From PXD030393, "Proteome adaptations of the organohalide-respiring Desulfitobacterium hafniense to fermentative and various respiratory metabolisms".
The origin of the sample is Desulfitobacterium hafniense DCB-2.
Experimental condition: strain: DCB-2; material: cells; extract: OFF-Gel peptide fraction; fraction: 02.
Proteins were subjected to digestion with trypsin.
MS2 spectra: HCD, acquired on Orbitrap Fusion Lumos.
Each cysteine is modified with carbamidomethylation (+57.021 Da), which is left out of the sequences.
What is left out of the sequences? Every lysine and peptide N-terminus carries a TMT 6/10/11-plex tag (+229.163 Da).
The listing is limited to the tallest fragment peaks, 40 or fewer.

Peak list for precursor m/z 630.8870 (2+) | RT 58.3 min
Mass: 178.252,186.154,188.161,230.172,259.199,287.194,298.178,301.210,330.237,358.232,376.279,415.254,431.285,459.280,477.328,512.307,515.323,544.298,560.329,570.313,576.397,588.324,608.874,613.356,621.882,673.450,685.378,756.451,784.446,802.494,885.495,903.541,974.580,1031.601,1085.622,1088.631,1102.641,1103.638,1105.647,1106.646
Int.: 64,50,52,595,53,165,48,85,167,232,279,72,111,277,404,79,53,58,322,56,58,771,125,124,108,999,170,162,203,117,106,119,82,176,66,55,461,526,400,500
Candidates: {"GATEPVTK": 0.99}
Modifications: only the fixed ones | Calculated monoisotopic mass: 1259.7491 Da | Precursor error: +8.2 ppm | Matched intensity: 66% | Cleavages seen: 7 of 7 | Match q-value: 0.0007 | Species: Desulfitobacterium hafniense | Observed mass: 1259.759 Da
Interpreted peaks: 376.279 = y1 +K | 477.328 = y2 +T | 576.397 = y3 +V | 673.450 = y4 +P | 802.494 = y5 +E | 903.541 = y6 +T | 974.580 = y7 +A | 287.194 = b1 +G | 358.232 = b2 +A | 459.280 = b3 +T | 588.324 = b4 +E | 685.378 = b5 +P | 784.446 = b6 +V | 885.495 = b7 +T | 570.313 = b4-H2O | 259.199 = a1 | 330.237 = a2 | 431.285 = a3 | 560.329 = a4 | 756.451 = a6 | 621.882 = precursor-H2O²⁺ | 298.178 = internal-PVT | 230.172 = whole tag